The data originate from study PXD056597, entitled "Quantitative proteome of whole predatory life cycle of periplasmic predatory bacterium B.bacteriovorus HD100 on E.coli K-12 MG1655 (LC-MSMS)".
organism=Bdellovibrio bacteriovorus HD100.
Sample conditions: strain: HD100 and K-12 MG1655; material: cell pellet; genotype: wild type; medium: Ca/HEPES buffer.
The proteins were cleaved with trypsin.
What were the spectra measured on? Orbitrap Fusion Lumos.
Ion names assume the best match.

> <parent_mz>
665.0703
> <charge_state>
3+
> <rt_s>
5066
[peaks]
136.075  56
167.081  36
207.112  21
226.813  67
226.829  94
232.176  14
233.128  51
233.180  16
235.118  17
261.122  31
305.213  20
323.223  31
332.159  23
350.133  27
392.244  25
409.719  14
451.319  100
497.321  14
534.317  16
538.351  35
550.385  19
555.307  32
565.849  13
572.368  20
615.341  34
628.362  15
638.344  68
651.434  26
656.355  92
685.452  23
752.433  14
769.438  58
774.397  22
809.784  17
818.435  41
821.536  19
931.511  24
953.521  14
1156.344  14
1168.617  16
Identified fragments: 305.213 [tag ion]; 451.319 [y1]; 534.317 [a2]; 538.351 [y2]; 615.341 [b3-H2O]; 651.434 [y3]; 818.435 [b5]; 821.536 [y5]; 931.511 [b6]
Match: [+304.2071]-QEAQGLLQGLISK[+304.2071] 99%
Modifications: a TMTpro tag on the N-terminus and a TMTpro tag on K13
Elemental formula: C76[13C]14H155N19[15N]4O26
Monoisotopic mass: 1992.1865 Da
Precursor mass error: +1.3 ppm
Backbone bonds with an ion: 6 of 12
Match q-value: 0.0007
Taxon: Bdellovibrio bacteriovorus
Residues whose order the peaks leave open: Q1-G5, L7-Q8, G9-L10